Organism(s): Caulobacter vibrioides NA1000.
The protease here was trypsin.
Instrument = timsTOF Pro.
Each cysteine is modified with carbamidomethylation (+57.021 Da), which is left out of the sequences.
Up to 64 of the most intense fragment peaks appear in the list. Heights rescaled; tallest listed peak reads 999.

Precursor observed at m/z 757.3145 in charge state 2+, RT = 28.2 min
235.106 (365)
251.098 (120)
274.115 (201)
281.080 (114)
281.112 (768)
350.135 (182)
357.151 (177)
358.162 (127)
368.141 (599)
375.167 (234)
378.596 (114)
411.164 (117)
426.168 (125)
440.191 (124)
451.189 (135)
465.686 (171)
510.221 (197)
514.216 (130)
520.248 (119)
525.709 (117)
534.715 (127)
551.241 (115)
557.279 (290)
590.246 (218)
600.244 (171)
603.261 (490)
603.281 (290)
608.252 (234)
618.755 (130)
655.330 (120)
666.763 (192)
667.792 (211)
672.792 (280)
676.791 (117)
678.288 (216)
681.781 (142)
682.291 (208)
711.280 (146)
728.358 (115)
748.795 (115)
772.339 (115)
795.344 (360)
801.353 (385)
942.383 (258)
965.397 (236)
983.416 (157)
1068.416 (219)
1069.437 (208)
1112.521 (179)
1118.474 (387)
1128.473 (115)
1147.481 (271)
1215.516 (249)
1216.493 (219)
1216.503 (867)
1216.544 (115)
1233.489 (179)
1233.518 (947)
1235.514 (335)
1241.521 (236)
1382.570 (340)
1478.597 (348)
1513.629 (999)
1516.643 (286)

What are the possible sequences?
WSTAPHDTSYSFD
Estimated confidence: 99%
Lower-ranked matches: none in contention

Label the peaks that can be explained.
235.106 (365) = unknown
251.098 (120) = unknown
274.115 (201) = b2+
281.080 (114) = unknown
281.112 (768) = y2+
350.135 (182) = y3-H2O+
357.151 (177) = b3-H2O+
358.162 (127) = unknown
368.141 (599) = y3+
375.167 (234) = b3+
378.596 (114) = unknown
411.164 (117) = unknown
426.168 (125) = unknown
440.191 (124) = unknown
451.189 (135) = int PHDT
465.686 (171) = unknown
510.221 (197) = unknown
514.216 (130) = unknown
520.248 (119) = unknown
525.709 (117) = y9-H2O++
534.715 (127) = y9++
551.241 (115) = unknown
557.279 (290) = unknown
590.246 (218) = unknown
600.244 (171) = unknown
603.261 (490) = unknown
603.281 (290) = unknown
608.252 (234) = b11-H2O++
618.755 (130) = unknown
655.330 (120) = unknown
666.763 (192) = unknown
667.792 (211) = unknown
672.792 (280) = unknown
676.791 (117) = unknown
678.288 (216) = unknown
681.781 (142) = b12-H2O++
682.291 (208) = unknown
711.280 (146) = unknown
728.358 (115) = unknown
748.795 (115) = precursor-NH3++
772.339 (115) = unknown
795.344 (360) = b7+
801.353 (385) = unknown
942.383 (258) = unknown
965.397 (236) = b9-H2O+
983.416 (157) = b9+
1068.416 (219) = y9+
1069.437 (208) = unknown
1112.521 (179) = unknown
1118.474 (387) = unknown
1128.473 (115) = b10-H2O+
1147.481 (271) = unknown
1215.516 (249) = b11-H2O+
1216.493 (219) = unknown
1216.503 (867) = unknown
1216.544 (115) = unknown
1233.489 (179) = unknown
1233.518 (947) = b11+
1235.514 (335) = unknown
1241.521 (236) = unknown
1382.570 (340) = unknown
1478.597 (348) = unknown
1513.629 (999) = unknown
1516.643 (286) = unknown

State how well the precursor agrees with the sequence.
Compared with the calculated m/z (757.3151), the error amounts to -0.9 ppm.

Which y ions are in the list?
y2, y3 and y9.

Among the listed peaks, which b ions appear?
b2, b3, b7, b9 and b11.